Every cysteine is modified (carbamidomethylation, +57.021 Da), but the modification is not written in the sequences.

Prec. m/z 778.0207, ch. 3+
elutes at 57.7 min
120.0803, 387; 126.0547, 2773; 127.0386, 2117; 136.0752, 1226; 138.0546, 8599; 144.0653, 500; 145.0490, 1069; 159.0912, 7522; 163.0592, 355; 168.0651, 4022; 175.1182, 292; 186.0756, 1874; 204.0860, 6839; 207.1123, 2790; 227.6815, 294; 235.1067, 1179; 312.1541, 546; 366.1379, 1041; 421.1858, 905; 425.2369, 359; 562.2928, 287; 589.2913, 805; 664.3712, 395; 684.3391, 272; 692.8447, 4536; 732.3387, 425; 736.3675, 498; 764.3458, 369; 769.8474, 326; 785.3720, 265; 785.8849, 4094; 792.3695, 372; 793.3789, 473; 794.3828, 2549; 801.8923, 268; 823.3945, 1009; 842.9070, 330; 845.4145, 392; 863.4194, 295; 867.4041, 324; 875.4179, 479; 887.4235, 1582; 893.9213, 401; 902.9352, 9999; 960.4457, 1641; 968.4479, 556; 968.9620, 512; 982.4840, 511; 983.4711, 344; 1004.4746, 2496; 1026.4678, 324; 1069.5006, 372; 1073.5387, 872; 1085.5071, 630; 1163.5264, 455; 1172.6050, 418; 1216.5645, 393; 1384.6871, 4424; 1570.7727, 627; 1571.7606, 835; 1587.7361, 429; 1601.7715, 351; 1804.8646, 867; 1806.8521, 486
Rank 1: AYWPDVIHSFPN(HexNAc2Hex2)R (0.90)
Modifications: an N-glycan of composition HexNAc2Hex2 on N12
Chemical formula: C104H150N22O39
Theoretical neutral mass: 2331.0431 Da
Error: -1.2 ppm
Matched intensity: 59%
Bonds covered: 8 of 12
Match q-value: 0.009
Source protein: Ribonuclease T2 (RNASET2, O00584)
Protein positions: 95-107
Protein's organism: Homo sapiens
Neutral mass: 2331.040 Da
Order not fixed by the main ion series: A1-Y2, P4-V6, P11-N12
Peak annotations:
ion	m/z
y1 +R	175.1182
y11(2+)	684.3391
b2 +AY	235.1067
b3 +W	421.1858
b6 +PDV	732.3387
b7 +I	845.4145
b8 +H	982.4840
b9 +S	1069.5006
b10 +F	1216.5645
a2	207.1123
ox HexNAc fragment	138.0546
ox HexNAc fragment	144.0653
ox HexNAc-2H2O	168.0651
ox HexNAc-H2O	186.0756
ox HexNAc	204.0860
ox HexHexNAc	366.1379
Y1(2+)	902.9352
Y2(2+)	1004.4746
Y3(2+)	1085.5071
Y0	1601.7715
Y1	1804.8646
internal PDV	312.1541
internal PDVI	425.2369
internal PDVIH	562.2928
immonium F	120.0803
immonium Y	136.0752
immonium W	159.0912

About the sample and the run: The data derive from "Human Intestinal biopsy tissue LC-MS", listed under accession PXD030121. Organism: Homo sapiens. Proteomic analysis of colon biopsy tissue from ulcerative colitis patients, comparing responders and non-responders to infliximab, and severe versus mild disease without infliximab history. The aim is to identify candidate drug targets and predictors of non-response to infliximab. The sample: material: colon biopsy tissue; clinical group: severe ulcerative colitis; treatment: none (no infliximab history). Protease for the digest: trypsin. For these measurements the instrument was Orbitrap Exploris 480 and fragmentation was done by HCD.